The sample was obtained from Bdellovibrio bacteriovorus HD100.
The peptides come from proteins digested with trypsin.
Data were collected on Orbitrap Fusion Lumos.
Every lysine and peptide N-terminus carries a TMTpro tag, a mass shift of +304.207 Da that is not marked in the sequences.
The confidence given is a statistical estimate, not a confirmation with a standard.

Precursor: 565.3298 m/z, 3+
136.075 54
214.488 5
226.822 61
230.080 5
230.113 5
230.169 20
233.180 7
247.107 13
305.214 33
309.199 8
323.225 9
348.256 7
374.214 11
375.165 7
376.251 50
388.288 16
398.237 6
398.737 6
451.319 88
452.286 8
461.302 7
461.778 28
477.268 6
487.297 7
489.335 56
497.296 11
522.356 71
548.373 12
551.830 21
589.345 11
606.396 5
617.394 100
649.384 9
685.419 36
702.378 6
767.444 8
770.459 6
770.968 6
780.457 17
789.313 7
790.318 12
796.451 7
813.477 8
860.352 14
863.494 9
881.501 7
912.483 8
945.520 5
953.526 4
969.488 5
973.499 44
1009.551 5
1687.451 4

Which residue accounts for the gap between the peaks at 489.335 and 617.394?
The interval measures 128.059 and matches glutamine (Q), residue mass 128.059.

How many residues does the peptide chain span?
It has 9 residues.

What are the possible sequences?
* ALQYTQYAK (0.99)

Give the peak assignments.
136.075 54 Imm-Y
214.488 5 ?
226.822 61 ?
230.080 5 ?
230.113 5 int TQ
230.169 20 ?
233.180 7 ?
247.107 13 ?
305.214 33 whole tag
309.199 8 ?
323.225 9 ?
348.256 7 a1
374.214 11 ?
375.165 7 ?
376.251 50 b1
388.288 16 ?
398.237 6 ?
398.737 6 ?
451.319 88 y1
452.286 8 ?
461.302 7 ?
461.778 28 ?
477.268 6 ?
487.297 7 ?
489.335 56 b2
497.296 11 ?
522.356 71 y2
548.373 12 ?
551.830 21 ?
589.345 11 ?
606.396 5 ?
617.394 100 b3
649.384 9 ?
685.419 36 y3
702.378 6 ?
767.444 8 ?
770.459 6 ?
770.968 6 ?
780.457 17 b4
789.313 7 ?
790.318 12 ?
796.451 7 y4-NH3
813.477 8 y4
860.352 14 ?
863.494 9 b5-H2O
881.501 7 b5
912.483 8 ?
945.520 5 ?
953.526 4 ?
969.488 5 ?
973.499 44 ?
1009.551 5 ?
1687.451 4 ?

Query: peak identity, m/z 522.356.
The signal at m/z 522.356 is annotated y2: the last 2 residues (AK), charge 1+.

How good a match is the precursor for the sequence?
Calc. m/z 565.3305, error -1.2 ppm.